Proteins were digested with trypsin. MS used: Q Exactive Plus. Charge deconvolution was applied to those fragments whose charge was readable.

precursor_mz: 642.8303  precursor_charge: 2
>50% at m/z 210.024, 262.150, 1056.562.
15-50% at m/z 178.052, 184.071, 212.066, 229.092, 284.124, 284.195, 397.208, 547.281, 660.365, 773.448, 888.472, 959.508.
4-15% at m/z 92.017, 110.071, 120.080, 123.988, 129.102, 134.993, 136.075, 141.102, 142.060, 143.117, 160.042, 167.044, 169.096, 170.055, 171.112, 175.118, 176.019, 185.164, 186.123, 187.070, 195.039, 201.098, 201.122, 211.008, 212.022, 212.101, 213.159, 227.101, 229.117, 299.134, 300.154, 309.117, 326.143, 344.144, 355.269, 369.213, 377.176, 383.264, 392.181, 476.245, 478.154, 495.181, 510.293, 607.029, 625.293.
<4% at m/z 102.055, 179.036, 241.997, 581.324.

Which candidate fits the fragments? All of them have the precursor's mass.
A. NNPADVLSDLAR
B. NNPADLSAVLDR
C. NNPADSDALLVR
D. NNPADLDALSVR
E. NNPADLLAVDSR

E, NNPADLLAVDSR. Matched b and y ions: 7 for A, 9 for B, 7 for C, 9 for D and 13 for E.

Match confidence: almost certain, 99%
Fragment ions: int. PA-CO = 141.102 | int. AV-CO = 143.117 | int. PA = 169.096 | int. AV = 171.112 | y1 = 175.118 | int. AD = 187.070 | a2 = 201.098 | int. DL-CO = 201.122 | b2-NH3 = 212.066 | int. NP = 212.101 | b2 = 229.092 | int. DL = 229.117 | y2 = 262.150 | int. PAD = 284.124 | int. LAV = 284.195 | int. ADL = 300.154 | b3-NH3 = 309.117 | b3 = 326.143 | y3 = 377.176 | int. PADL = 397.208 | y4 = 476.245 | b5-NH3 = 495.181 | int. PADLL = 510.293 | y5 = 547.281 | int. PADLLA = 581.324 | b6 = 625.293 | y6 = 660.365 | y7 = 773.448 | y8 = 888.472 | y9 = 959.508 | y10 = 1056.562